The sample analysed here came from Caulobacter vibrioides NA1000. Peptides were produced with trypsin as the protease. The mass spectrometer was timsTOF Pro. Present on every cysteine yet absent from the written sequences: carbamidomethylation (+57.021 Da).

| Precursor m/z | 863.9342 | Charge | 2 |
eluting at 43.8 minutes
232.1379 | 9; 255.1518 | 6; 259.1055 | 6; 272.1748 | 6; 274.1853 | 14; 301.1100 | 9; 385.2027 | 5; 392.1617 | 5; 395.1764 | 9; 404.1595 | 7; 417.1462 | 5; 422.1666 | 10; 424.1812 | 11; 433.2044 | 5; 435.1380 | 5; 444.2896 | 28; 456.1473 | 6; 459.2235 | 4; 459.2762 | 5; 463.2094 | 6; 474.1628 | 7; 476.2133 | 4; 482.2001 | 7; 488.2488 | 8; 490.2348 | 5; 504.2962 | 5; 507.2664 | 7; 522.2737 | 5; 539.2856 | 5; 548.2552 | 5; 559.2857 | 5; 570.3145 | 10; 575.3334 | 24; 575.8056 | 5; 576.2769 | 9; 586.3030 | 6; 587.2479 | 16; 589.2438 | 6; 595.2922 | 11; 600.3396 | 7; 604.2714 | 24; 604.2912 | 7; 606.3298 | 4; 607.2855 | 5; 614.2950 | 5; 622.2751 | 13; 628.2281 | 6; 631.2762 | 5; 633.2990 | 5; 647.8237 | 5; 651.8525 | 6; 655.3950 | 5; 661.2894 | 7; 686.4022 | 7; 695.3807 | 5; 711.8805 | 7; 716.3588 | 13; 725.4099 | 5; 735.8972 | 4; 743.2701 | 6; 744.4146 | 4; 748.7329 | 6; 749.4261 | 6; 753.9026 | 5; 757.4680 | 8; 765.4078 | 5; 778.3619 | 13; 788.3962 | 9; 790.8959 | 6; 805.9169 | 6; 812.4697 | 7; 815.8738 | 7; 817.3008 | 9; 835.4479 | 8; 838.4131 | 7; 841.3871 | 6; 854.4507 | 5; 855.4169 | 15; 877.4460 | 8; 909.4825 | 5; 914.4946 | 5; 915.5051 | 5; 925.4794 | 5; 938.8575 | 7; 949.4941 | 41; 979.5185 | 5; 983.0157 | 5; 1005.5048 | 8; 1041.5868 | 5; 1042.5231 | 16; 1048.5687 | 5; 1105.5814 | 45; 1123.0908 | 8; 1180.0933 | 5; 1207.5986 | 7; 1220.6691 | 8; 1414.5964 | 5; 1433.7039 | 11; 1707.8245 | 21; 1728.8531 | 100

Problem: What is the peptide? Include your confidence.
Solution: SGNYSLGVNM(+15.99)LMGLVR (probable)

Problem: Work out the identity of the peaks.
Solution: 1105.5814 -> y10, 949.4941 -> y8, 444.2896 -> y4, 604.2714 -> b6-H2O, 575.3334 -> y5, 855.4169 -> prec-NH3^2, 274.1853 -> y2, 778.3619 -> b8, 622.2751 -> b6, 422.1666 -> b4, 835.4479 -> y7, 661.2894 -> b7-H2O, 404.1595 -> b4-H2O, 259.1055 -> b3, 1048.5687 -> y9, 1041.5868 -> y10-CH4SO

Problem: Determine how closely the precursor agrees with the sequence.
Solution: The mass error is -0.2 ppm, as the calculated m/z is 863.9344.

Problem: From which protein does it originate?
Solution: 4-hydroxy-tetrahydrodipicolinate reductase (dapB, Q9A2L1), residues 110 to 125.

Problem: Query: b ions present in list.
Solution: b3, b4, b6 and b8.

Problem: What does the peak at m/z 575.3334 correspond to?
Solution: m/z 575.3334 corresponds to y5, i.e. the last 5 residues (MGLVR), charge 1+.